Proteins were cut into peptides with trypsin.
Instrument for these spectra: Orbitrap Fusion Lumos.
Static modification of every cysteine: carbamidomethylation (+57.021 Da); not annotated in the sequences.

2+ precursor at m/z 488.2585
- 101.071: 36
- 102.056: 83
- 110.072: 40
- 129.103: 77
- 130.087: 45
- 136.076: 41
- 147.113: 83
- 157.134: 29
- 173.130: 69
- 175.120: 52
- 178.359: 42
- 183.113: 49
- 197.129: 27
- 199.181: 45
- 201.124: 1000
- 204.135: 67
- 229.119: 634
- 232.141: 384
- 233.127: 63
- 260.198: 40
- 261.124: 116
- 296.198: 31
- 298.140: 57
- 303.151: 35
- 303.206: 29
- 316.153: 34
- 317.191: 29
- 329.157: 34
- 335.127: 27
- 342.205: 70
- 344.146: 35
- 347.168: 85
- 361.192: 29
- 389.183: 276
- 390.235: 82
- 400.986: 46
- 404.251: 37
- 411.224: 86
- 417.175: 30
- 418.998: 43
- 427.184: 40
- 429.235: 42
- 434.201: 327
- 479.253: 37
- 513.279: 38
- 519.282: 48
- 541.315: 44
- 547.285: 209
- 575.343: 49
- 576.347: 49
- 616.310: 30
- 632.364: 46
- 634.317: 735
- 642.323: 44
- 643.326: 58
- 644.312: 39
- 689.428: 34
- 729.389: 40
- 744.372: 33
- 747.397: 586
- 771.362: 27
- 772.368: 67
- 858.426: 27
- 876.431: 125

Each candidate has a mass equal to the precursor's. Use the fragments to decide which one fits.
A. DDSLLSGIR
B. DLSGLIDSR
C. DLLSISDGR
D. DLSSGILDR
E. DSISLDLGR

Answer: C
Ion types: b and y; matched: 1 for A, 4 for B, 11 for C, 4 for D and 4 for E.

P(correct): 0.99
Interpreted peaks: {"175.120": "y1", "232.141": "y2", "347.168": "y3", "434.201": "y4", "547.285": "y5", "634.317": "y6", "747.397": "y7", "229.119": "b2", "342.205": "b3", "429.235": "b4", "744.372": "b7", "329.157": "y3-H2O", "417.175": "y4-NH3", "616.310": "y6-H2O", "729.389": "y7-H2O", "411.224": "b4-H2O", "201.124": "a2", "479.253": "parent-H2O++", "298.140": "int(ISD-H2O)", "316.153": "int(ISD)"}